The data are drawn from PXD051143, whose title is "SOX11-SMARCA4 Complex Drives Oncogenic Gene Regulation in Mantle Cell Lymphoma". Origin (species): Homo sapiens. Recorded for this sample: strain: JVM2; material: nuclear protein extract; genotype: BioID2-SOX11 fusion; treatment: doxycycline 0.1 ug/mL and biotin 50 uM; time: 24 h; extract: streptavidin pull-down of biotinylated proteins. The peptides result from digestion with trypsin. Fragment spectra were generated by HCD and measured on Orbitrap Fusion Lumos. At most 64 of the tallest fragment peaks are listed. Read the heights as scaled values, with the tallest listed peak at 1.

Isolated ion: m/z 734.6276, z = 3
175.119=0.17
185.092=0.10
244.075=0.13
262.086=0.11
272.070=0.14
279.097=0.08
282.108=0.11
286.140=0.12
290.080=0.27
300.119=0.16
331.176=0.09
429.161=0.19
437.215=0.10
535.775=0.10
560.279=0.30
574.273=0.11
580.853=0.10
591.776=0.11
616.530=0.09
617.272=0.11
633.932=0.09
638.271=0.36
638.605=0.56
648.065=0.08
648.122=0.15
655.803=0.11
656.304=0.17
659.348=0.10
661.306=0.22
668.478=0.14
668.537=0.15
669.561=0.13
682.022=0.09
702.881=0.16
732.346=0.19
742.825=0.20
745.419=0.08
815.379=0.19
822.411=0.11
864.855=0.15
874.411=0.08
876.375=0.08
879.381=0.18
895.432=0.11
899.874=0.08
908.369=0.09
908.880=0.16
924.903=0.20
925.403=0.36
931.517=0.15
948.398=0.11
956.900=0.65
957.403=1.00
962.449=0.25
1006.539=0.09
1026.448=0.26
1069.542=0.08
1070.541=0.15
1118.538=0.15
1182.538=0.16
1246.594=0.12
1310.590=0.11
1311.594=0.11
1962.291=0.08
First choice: EC[+57.0215]PSDEC[+71.0371]GAGVFM[+15.9949]ASHFDR
Chance of being right: 0.90
PTMs: carbamidomethylation on C2, propionamide on C7 and oxidation on M13
Elemental formula: C90H132N26O33S3
Bond coverage: 13 of 18
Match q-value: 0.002
Protein match: Ubiquitin-ribosomal protein eS31 fusion protein (RPS27A, P62979)
Residues: 120-138
Peak identities: 175.119 y1 | 262.086 a2 | 272.070 b2-H2O | 282.108 int. PSD-H2O | 290.080 b2 | 300.119 int. PSD | 429.161 int. PSDE | 437.215 y3 | 574.273 y4 | 591.776 y10++ | 638.271 y17+++ | 638.605 y17+++ M+1 | 655.803 y12++ | 656.304 y12++ M+1 | 661.306 y5 | 732.346 y6 | 742.825 y13++ | 815.379 y7-CH4SO | 864.855 y15++ | 876.375 y16-CH4SO++ | 879.381 y7 | 899.874 y16-NH3++ | 908.369 y16++ | 924.903 y17-CH4SO++ | 925.403 y17-CH4SO++ M+1 | 948.398 y17-NH3++ | 956.900 y17++ | 957.403 y17++ M+1 | 962.449 y8-CH4SO | 1026.448 y8 | 1118.538 y10-CH4SO | 1182.538 y10 | 1246.594 y12-CH4SO | 1310.590 y12 | 1311.594 y12 M+1